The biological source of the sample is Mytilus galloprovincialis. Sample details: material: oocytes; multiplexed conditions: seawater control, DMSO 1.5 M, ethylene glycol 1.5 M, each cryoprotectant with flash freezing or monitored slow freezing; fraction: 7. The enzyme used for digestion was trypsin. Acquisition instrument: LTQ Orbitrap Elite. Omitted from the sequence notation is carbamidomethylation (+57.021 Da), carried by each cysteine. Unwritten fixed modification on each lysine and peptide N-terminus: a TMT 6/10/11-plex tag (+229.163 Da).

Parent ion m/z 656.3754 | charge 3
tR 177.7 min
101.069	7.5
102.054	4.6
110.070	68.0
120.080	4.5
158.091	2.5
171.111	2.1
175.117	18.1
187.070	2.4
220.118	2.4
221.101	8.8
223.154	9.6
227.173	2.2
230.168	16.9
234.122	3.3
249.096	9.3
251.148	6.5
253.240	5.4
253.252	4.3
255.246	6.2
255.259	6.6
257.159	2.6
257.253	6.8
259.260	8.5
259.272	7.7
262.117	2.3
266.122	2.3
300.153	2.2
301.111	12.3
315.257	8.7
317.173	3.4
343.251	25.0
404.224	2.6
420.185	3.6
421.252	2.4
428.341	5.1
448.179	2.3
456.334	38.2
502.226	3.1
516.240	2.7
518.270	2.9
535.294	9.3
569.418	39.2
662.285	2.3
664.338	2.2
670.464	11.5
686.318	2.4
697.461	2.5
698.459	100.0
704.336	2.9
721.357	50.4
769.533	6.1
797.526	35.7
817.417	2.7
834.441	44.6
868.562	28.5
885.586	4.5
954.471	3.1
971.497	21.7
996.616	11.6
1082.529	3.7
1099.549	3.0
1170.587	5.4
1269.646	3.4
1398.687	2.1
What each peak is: 101.069 (immonium Q), 102.054 (immonium E), 110.070 (immonium H), 120.080 (immonium F), 158.091 (y(1)-NH3+), 171.111 (internal VA), 175.117 (y(1)+), 187.070 (internal GE), 223.154 (internal HL-CO), 227.173 (internal IL), 230.168 (intact tag), 234.122 (internal NF-CO), 251.148 (internal HL), 257.159 (y(2)-NH3+), 262.117 (internal NF), 266.122 (internal QH), 300.153 (internal EVA), 301.111 (internal GEN), 315.257 (a(1)+), 343.251 (b(1)+), 404.224 (y(3)-NH3+), 421.252 (y(3)+), 428.341 (a(2)+), 448.179 (internal GENF), 456.334 (b(2)+), 518.270 (y(4)-NH3+), 535.294 (y(4)+), 569.418 (b(3)+), 664.338 (y(5)+), 670.464 (a(4)+), 698.459 (b(4)+), 704.336 (y(6)-NH3+), 721.357 (y(6)+), 769.533 (a(5)+), 797.526 (b(5)+), 817.417 (y(7)-NH3+), 834.441 (y(7)+), 868.562 (b(6)+), 954.471 (y(8)-NH3+), 971.497 (y(8)+), 996.616 (b(7)+), 1082.529 (y(9)-NH3+), 1099.549 (y(9)+), 1170.587 (y(10)+)
Sequence: LILEVAQHLGENFVR 99%
Formula: C87[13C]4H148N23[15N]O24
Error: -8.1 ppm
Intensity explained: 87%
Cleavages seen: 13 of 14
Taxon: Mytilus galloprovincialis
Stretches of unproven order: F13-V14